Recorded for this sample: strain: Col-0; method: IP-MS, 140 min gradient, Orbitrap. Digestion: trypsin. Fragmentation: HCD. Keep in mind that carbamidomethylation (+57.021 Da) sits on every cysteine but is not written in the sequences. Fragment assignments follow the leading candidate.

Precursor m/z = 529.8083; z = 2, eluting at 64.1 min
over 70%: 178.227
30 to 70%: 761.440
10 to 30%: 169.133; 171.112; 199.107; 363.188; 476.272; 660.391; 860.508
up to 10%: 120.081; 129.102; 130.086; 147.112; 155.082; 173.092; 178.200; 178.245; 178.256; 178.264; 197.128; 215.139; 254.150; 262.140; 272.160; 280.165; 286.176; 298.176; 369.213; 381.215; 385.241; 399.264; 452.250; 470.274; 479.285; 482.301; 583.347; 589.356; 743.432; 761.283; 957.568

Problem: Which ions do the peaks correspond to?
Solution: y1 +K at 147.11; y2 +D at 262.14; y3 +T at 363.19; y4 +L at 476.27; y5 +I at 589.36; y6 +A at 660.39; y7 +T at 761.44; y8 +V at 860.51; y9 +P at 957.57; y9++ at 479.29; b2 +TP at 199.11; b3 +V at 298.18; b6 +TAI at 583.35; y1-H2O at 129.10; y1-NH3 at 130.09; y5-H2O++ at 286.18; y7-H2O at 743.43; y9-H2O++ at 470.27; b3-H2O at 280.17; b4-H2O at 381.22; b5-H2O at 452.25; a2 at 171.11; int TA-H2O at 155.08; int PV-CO at 169.13; int TA at 173.09; int PV at 197.13; int LT at 215.14; int VTA-H2O at 254.15; int VTA at 272.16; int PVTA at 369.21; int PVTAI at 482.30

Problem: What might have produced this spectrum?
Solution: TPVTAILTDK (99%)